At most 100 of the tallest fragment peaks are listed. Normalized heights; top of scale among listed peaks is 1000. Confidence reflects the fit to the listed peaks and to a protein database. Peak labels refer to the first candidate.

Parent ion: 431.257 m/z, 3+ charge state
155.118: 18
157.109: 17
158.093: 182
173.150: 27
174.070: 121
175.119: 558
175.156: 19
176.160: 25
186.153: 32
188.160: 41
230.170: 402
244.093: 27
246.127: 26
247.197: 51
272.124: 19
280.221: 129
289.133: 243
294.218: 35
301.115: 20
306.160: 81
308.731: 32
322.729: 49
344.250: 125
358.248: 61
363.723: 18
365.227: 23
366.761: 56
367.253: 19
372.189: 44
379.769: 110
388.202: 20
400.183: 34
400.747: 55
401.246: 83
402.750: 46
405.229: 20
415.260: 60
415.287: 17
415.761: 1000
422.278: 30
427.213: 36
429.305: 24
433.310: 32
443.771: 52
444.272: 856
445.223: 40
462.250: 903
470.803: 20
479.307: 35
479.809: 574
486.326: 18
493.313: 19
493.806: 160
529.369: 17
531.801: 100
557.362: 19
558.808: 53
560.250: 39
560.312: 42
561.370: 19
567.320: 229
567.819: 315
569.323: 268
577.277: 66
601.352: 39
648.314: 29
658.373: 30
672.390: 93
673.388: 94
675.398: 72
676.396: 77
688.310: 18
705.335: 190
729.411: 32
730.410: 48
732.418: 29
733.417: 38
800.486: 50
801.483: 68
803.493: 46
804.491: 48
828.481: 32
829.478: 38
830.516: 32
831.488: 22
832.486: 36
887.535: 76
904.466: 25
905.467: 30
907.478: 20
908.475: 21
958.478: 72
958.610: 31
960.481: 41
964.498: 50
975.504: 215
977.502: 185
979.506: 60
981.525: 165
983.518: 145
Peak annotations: y1-H2O+ at 157.109, y1-NH3+ at 158.093, y1+ at 175.119, whole tag at 230.170, internal GAD at 244.093, internal DGV at 272.124, y2-NH3+ at 289.133, b1++ at 294.218, internal GADG at 301.115, y2+ at 306.160, b2++ at 322.729, b3++ at 358.248, y3-NH3+ at 388.202, y3+ at 405.229, b4++ at 415.761, b5++ at 444.272, y4-NH3+ at 445.223, y4+ at 462.250, b6++ at 493.806, y5-NH3+ at 560.250, y5+ at 577.277, y6+ at 648.314, y7-NH3+ at 688.310, y7+ at 705.335, b4+ at 830.516, b5+ at 887.535
Proposed peptide: (tmt)-K(tmt)GADGVMR
Probability correct: 0.99
Formula: C49[13C]8H100N14[15N]2O15S; Cleavages seen: 7 of 7; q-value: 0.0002; Protein: Clathrin coat assembly protein AP180 (Snap91, Q05140); Residues: 150-157; Precursor neutral mass: 1290.749 Da; Stretches of unproven order: none

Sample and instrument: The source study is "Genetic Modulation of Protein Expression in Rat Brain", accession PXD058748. The analysed material came from Rattus norvegicus. Sample conditions: material: whole brain. Digestion was done with trypsin. Spectra were acquired by HCD fragmentation; the instrument was Orbitrap Fusion.